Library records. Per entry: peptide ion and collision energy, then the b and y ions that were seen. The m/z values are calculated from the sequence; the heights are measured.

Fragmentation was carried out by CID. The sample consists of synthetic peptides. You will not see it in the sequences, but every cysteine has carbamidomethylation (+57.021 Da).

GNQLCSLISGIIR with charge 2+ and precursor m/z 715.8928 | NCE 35
1256.667; 10 (b12+)
1143.583; 19 (b11+)
1131.655; 24 (y10+)
1030.499; 4 (b10+)
1018.571; 70 (y9+)
973.477; 23 (b9+)
886.445; 30 (b8+)
858.541; 44 (y8+)
773.361; 15 (b7+)
771.509; 15 (y7+)
687.382; 2 (y12++)
660.277; 5 (b6+)
658.425; 54 (y6+)
630.361; 21 (y11++)
573.245; 11 (b5+)
566.331; 1 (y10++)
545.341; 100 (y5+)
458.309; 55 (y4+)
413.214; 16 (b4+)
401.287; 6 (y3+)
300.130; 12 (b3+)
288.203; 20 (y2+)

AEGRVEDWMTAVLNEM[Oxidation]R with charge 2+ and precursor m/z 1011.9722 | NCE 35
1701.790; 12 (b15+)
1266.597; 59 (y10+)
911.932; 65 (y15++)
757.348; 100 (b7+)
642.321; 6 (b6+)

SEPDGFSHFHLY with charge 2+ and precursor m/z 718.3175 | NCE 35
1219.553; 7 (y10+)
1141.470; 3 (b10+)
1007.473; 5 (y8+)
857.342; 1 (b8+)
803.383; 4 (y6+)
627.781; 30 (b11++)
610.280; 100 (y10++)
579.293; 4 (y4+)
571.239; 4 (b10++)
504.240; 5 (y8++)
432.224; 2 (y3+)
295.165; 4 (y2+)

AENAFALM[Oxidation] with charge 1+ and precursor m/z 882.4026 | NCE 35
811.365; 2 (y7+)
717.357; 100 (b7+)
682.323; 30 (y6+)
604.273; 53 (b6+)
568.280; 9 (y5+)
533.235; 23 (b5+)
497.243; 24 (y4+)
386.167; 5 (b4+)
350.174; 11 (y3+)
315.130; 3 (b3+)
279.137; 5 (y2+)

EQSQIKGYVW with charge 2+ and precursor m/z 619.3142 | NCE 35
1033.531; 100 (b9+)
980.520; 29 (y8+)
934.463; 25 (b8+)
893.488; 6 (y7+)
765.429; 27 (y6+)
714.378; 6 (b6+)
652.345; 50 (y5+)
586.283; 27 (b5+)
554.793; 12 (y9++)
524.250; 19 (y4+)
517.269; 12 (b9++)
490.764; 8 (y8++)
473.199; 4 (b4+)
467.735; 2 (b8++)
447.248; 2 (y7++)
326.676; 2 (y5++)
304.166; 44 (y2+)
258.108; 6 (b2+)
205.097; 94 (y1+)

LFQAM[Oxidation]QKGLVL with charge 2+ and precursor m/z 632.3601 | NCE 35
1132.618; 2 (b10+)
1033.550; 26 (b9+)
1003.560; 3 (y9+)
920.466; 2 (b8+)
875.502; 6 (y8+)
863.444; 3 (b7+)
804.465; 3 (y7+)
735.349; 4 (b6+)
657.429; 1 (y6+)
607.291; 5 (b5+)
575.818; 4 (y10++)
566.813; 100 (b10++)
529.371; 1 (y5+)
517.279; 35 (b9++)
502.284; 10 (y9++)
460.255; 4 (b4+)
389.218; 4 (b3+)
261.160; 2 (b2+)
231.170; 8 (y2+)

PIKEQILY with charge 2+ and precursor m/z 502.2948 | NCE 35
906.529; 3 (y7+)
822.508; 33 (b7+)
793.445; 33 (y6+)
709.424; 45 (b6+)
665.350; 3 (y5+)
596.340; 9 (b5+)
536.308; 2 (y4+)
468.282; 6 (b4+)
411.758; 100 (b7++)
408.249; 2 (y3+)
397.226; 5 (y6++)
355.216; 14 (b6++)
339.239; 5 (b3+)
295.165; 24 (y2+)
211.144; 8 (b2+)
182.081; 20 (y1+)

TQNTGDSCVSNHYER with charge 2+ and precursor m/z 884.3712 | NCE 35
1593.623; 15 (b14+)
1538.629; 23 (y13+)
1464.581; 10 (b13+)
1424.586; 21 (y12+)
1323.538; 42 (y11+)
1301.517; 24 (b12+)
1266.517; 21 (y10+)
1164.459; 3 (b11+)
1151.490; 100 (y9+)
1064.458; 30 (y8+)
1050.416; 2 (b10+)
963.384; 6 (b9+)
904.427; 27 (y7+)
864.315; 3 (b8+)
833.847; 5 (y14++)
805.359; 92 (y6+)
769.818; 63 (y13++)
718.327; 27 (y5+)
712.797; 12 (y12++)
704.285; 3 (b7+)
662.273; 5 (y11++)
651.262; 2 (b12++)
633.762; 3 (y10++)
617.253; 16 (b6+)
604.284; 35 (y4+)
576.249; 5 (y9++)
502.226; 1 (b5+)
467.225; 31 (y3+)
445.204; 5 (b4+)
344.156; 3 (b3+)
304.162; 7 (y2+)